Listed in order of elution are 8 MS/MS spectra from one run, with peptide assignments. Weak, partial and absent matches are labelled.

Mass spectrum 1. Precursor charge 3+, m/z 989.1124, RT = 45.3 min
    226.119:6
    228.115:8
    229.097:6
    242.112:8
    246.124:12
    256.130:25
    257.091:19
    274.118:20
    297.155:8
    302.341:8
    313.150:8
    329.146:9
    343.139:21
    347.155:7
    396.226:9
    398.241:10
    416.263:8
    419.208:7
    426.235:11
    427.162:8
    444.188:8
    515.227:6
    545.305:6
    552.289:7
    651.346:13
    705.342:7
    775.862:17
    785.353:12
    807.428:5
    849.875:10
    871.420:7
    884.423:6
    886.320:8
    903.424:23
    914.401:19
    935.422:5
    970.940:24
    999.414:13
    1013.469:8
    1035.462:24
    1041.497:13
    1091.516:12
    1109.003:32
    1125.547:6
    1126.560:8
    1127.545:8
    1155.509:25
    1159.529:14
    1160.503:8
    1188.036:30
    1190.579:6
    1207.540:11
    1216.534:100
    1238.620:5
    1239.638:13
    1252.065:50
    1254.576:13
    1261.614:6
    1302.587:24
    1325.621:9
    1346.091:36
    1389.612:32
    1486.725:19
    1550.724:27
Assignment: WSSTAGGTFEIEEC(cam)PRDYFGEELQR selected as M+1
Confidence in the match: 99%
Alternative assignments: none
Formula: C129H186N34O45S; Species: Giardia duodenalis; Residues the ladder does not order: P15-D17, Y18-E21, L23-R25
Labelled peaks: {"y20^2+": 1216.534, "y21^2+": 1252.065, "y23^2+": 1346.091, "y24^2+": 1389.612, "y17^2+": 1109.003, "y19^2+": 1188.036, "y16^2+": 1035.462, "y22^2+": 1302.587, "y15^2+": 970.940, "b3-18": 343.139, "b2": 274.118, "y14^2+": 914.401, "y18^2+": 1159.529, "y8": 1041.497, "y12^2+": 785.353, "a2": 246.124, "y20-18^2+": 1207.540, "y13^2+": 849.875, "y3": 416.263, "b4-18": 444.188, "y11^2+": 705.342, "internal SSTA": 347.155, "y4": 545.305, "b5-18": 515.227}

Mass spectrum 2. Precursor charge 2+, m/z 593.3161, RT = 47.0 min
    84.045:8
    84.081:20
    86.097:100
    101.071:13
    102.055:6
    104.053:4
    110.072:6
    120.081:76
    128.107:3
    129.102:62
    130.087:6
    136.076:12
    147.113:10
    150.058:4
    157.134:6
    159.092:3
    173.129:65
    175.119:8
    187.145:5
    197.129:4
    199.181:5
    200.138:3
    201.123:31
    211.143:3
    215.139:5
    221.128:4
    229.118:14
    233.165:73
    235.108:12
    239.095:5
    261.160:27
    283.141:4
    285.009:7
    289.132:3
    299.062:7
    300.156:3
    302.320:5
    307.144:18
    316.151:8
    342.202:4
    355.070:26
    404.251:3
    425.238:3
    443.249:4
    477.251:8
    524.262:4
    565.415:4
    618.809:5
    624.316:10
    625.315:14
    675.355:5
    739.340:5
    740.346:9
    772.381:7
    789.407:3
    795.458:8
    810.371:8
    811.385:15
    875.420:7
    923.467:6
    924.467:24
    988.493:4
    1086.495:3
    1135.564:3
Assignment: FIIADFGLC(cam)K selected as M+2
Confidence in the match: 95%
Alternative assignments: none
Formula: C56H86N12O14S; Residues the ladder does not order: F1-I2, I3-A4, G7-L8
Labelled peaks: {"Imm-L/I": 86.097, "Imm-F": 120.081, "a2": 233.165, "y1-18": 129.102, "b2": 261.160, "y8 iso1": 924.467, "Imm-K-17": 84.081, "y2": 307.144, "y5 iso1": 625.315, "y5": 624.316, "y1": 147.113, "y6 iso1": 740.346, "y4": 477.251, "y8": 923.467, "y1-17": 130.087, "y6": 739.340, "internal IAD": 300.156, "y2-18": 289.132}

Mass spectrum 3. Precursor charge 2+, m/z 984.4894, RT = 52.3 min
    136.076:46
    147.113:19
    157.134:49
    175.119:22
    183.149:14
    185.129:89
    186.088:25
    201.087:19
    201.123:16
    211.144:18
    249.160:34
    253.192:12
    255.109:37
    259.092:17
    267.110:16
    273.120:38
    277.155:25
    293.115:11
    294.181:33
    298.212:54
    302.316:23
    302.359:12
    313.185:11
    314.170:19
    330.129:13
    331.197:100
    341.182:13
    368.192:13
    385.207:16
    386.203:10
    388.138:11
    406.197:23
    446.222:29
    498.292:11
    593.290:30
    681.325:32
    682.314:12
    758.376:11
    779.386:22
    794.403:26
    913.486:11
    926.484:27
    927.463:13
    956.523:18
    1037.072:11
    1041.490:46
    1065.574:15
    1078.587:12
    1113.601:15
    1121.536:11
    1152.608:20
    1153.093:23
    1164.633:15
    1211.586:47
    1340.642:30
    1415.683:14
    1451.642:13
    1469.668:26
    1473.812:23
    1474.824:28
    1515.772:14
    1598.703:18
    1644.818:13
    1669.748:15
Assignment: ALLAEEEGIDFSVFDPSK selected as M+1
Confidence in the match: 99%
Alternative assignments: none
Formula: C89H135N19O31; Residues the ladder does not order: A1-L2, G8-I9, S12-V13, P16-S17
Labelled peaks: {"y3": 331.197, "b2": 185.129, "b3": 298.212, "a2": 157.134, "y11": 1211.586, "b10": 1041.490, "y12": 1340.642, "y5": 593.290, "y4": 446.222, "b9": 926.484, "y13": 1469.668, "y7": 779.386, "internal AE": 201.087, "y1": 147.113, "y3-17": 314.170, "y14": 1598.703, "internal EE": 259.092, "y15": 1669.748, "y13-18": 1451.642, "internal AEE": 330.129, "y3-18": 313.185, "b5": 498.292}

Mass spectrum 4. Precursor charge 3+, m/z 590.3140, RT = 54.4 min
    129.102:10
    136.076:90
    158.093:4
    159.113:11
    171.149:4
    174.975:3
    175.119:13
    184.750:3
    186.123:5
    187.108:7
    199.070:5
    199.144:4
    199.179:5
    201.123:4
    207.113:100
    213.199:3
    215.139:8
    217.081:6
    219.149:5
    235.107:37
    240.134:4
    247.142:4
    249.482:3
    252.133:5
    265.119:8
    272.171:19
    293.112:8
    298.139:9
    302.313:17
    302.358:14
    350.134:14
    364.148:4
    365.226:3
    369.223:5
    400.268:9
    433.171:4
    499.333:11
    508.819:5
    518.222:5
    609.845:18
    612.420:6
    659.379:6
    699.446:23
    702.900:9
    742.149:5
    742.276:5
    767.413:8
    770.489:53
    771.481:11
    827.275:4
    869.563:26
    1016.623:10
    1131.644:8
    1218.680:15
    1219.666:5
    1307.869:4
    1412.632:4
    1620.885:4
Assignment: AYESVSDFVASLVKPR selected as M+1
Confidence in the match: 99%
Alternative assignments: none
Formula: C80H126N20O25; Residues the ladder does not order: A1-Y2
Labelled peaks: {"a2": 207.113, "Imm-Y": 136.076, "y7": 770.489, "b2": 235.107, "y8": 869.563, "y6": 699.446, "y2": 272.171, "y11^2+": 609.845, "y11": 1218.680, "internal SDF": 350.134, "y1": 175.119, "y4": 499.333, "internal SV-28": 159.113, "y9": 1016.623, "y13^2+": 702.900, "y3": 400.268, "internal YE": 293.112, "y10": 1131.644, "y14^2+": 767.413, "internal YE-28": 265.119, "internal SV": 187.108, "y12^2+": 659.379, "y5": 612.420, "internal ES": 217.081, "internal ES-18": 199.070, "internal FV-28": 219.149, "y9^2+": 508.819, "b4-18": 433.171, "b3": 364.148, "y1-17": 158.093, "internal FV": 247.142, "internal SL": 201.123}

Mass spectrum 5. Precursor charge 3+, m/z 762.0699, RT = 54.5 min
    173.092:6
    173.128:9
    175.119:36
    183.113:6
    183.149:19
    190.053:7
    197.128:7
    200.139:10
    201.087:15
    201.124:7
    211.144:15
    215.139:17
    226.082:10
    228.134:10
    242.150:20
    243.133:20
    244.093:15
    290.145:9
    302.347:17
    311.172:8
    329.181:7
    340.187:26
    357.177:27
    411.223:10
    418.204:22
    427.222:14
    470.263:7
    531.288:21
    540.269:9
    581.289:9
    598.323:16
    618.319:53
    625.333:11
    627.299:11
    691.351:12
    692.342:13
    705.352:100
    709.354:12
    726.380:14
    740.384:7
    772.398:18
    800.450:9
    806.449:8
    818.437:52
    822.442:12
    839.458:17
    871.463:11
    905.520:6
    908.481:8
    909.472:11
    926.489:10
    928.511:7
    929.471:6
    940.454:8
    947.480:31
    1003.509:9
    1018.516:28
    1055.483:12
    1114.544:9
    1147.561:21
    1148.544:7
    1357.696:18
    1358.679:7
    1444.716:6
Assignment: IENLGAQISPLEAELSSLQDR selected as M+1
Confidence in the match: 99%
Alternative assignments: none
Formula: C97H163N27O36; Residues the ladder does not order: I1-E2, G5-A6, P10-L11
Labelled peaks: {"y6": 705.352, "y5": 618.319, "y7": 818.437, "y1": 175.119, "y8": 947.480, "y9": 1018.516, "b3": 357.177, "internal PLE": 340.187, "y3": 418.204, "y10": 1147.561, "y4": 531.288, "b2": 243.133, "internal QI": 242.150, "internal PL-28": 183.149, "y12": 1357.696, "a2": 215.139, "b8": 839.458, "b6": 598.323, "internal EA": 201.087, "internal PL": 211.144, "internal EN": 244.093, "b7": 726.380, "internal SPLE": 427.222, "b7-17": 709.354, "b8-17": 822.442, "b9-17": 909.472, "b9": 926.489, "internal PLEA": 411.223, "internal NL-28": 200.139, "internal NL": 228.134, "internal EN-18": 226.082, "y2": 290.145, "internal PLEAE": 540.269, "b6-17": 581.289, "internal IS-28": 173.128, "b9-18": 908.481, "b4": 470.263, "internal IS": 201.124, "a3": 329.181, "y8-18": 929.471, "internal EA-28": 173.092, "internal IS-18": 183.113, "y13": 1444.716}

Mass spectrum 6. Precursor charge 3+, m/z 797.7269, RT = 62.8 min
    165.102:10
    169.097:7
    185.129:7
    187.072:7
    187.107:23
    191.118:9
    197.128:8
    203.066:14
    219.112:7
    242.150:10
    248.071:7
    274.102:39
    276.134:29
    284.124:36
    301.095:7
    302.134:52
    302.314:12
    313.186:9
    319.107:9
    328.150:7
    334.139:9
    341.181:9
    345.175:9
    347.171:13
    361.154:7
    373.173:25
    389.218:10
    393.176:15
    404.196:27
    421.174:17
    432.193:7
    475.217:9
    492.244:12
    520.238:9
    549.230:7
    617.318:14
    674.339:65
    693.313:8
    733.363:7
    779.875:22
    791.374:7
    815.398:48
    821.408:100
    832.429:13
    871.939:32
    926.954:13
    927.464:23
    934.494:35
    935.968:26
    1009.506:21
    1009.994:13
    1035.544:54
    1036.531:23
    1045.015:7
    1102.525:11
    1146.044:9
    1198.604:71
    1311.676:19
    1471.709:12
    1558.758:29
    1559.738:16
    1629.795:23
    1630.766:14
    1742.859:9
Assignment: VSDAFQLASC(cam)IYTIFGGRPC(cam)K selected as M+1
Confidence in the match: 99%
Alternative assignments: none
Formula: C106H164N28O31S2; Species: Giardia duodenalis; Residues the ladder does not order: G17-R18, P19-K21
Labelled peaks: {"y7": 821.408, "y10": 1198.604, "y6": 674.339, "y9": 1035.544, "b3": 302.134, "y14^2+": 815.398, "internal SDA": 274.102, "b3-18": 284.124, "y8": 934.494, "y15^2+": 871.939, "internal FQ": 276.134, "y13": 1558.758, "y3": 404.196, "y16^2+": 935.968, "b4": 373.173, "y16-17^2+": 927.464, "b2": 187.107, "y14": 1629.795, "y13^2+": 779.875, "y17^2+": 1009.506, "y11": 1311.676, "internal SDAF": 421.174, "internal SD": 203.066, "y5": 617.318, "b8": 832.429, "y16-18^2+": 926.954, "internal AFQ": 347.171, "y12": 1471.709, "a5": 492.244, "y19^2+": 1102.525, "internal FQL": 389.218, "internal QL": 242.150, "y20^2+": 1146.044, "y15": 1742.859, "a4": 345.175, "internal DAF": 334.139, "internal ASC(cam)": 319.107, "internal AF-28": 191.118, "b5": 520.238, "internal QLA": 313.186, "internal DA": 187.072, "internal LASC(cam)": 432.193, "precursor-18^3+": 791.374, "internal AF": 219.112, "y18^2+": 1045.015, "internal LA": 185.129, "internal SC(cam)": 248.071, "internal SC(cam)I": 361.154, "internal ASC(cam)-18": 301.095, "b2-18": 169.097}

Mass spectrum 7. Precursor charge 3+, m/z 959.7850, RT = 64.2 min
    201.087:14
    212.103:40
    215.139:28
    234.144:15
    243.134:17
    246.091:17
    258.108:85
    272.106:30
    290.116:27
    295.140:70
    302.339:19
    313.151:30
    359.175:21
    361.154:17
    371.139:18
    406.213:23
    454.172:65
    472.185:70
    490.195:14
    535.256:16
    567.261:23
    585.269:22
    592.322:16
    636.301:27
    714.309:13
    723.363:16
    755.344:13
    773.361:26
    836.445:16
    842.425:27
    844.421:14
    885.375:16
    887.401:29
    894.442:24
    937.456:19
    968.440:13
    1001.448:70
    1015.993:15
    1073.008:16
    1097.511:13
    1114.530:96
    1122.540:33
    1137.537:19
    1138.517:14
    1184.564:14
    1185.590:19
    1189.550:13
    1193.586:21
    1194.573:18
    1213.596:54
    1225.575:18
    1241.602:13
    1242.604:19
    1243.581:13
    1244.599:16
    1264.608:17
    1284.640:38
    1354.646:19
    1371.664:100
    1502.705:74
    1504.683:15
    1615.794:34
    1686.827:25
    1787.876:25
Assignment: EAGMTLENGWTALMSAVLNNHTEC(cam)VK selected as M+1
Confidence in the match: 99%
Alternative assignments: none
Formula: C121H194N34O41S3; Species: Giardia duodenalis; Residues the ladder does not order: E1-A2, G9-W10, C24-K26
Labelled peaks: {"y12": 1371.664, "y9": 1114.530, "b3": 258.108, "y13": 1502.705, "b5-18": 472.185, "y8": 1001.448, "y10": 1213.596, "y11": 1284.640, "y14": 1615.794, "internal GMT-18": 272.106, "y7": 887.401, "internal TL": 215.139, "internal GMT": 290.116, "y5": 636.301, "y6": 773.361, "y16": 1787.876, "y15": 1686.827, "y16^2+": 894.442, "y3": 406.213, "b6-18": 585.269, "y20^2+": 1137.537, "y12-17": 1354.646, "b4-18": 371.139, "internal LE": 243.134, "internal AGMT": 361.154, "b9-18": 885.375, "y4": 535.256, "y19^2+": 1073.008, "y22^2+": 1244.599, "y18^2+": 1015.993, "b2": 201.087, "b5": 490.195, "b7-18": 714.309, "y9-17": 1097.511, "y6-18": 755.344}

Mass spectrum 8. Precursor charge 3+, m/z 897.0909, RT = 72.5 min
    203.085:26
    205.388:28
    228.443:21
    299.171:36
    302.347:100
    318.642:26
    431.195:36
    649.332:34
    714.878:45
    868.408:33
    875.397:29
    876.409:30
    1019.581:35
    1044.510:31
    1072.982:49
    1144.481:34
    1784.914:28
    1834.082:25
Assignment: MAIDLGFSSVMIDASHHPFDENVR selected as M+1
Confidence in the match: 60%
Alternative assignments: none
Labelled peaks: {"y19^2+": 1072.982, "b4": 431.195, "y7": 876.409, "y15-17^2+": 875.397, "b2": 203.085}

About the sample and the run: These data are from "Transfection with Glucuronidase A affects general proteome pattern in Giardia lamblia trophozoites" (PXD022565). The sample under study is from Giardia duodenalis assemblage B. The study tests how stable transfection with a plasmid expressing a foreign gene (E. coli glucuronidase A, GusA, with a puromycin resistance marker) changes the whole proteome of Giardia lamblia WBC6 trophozoites. Untransfected and GusA-transfected trophozoites were compared by label-free shotgun proteomics with three biological replicates each and three repeat injections. Conditions of this sample: strain: WBC6; material: trophozoites; genotype: wild type (untransfected); medium: modified TYI-S-33. Protease for the digest: trypsin. Instrument: Q Exactive HF (fragmentation by HCD).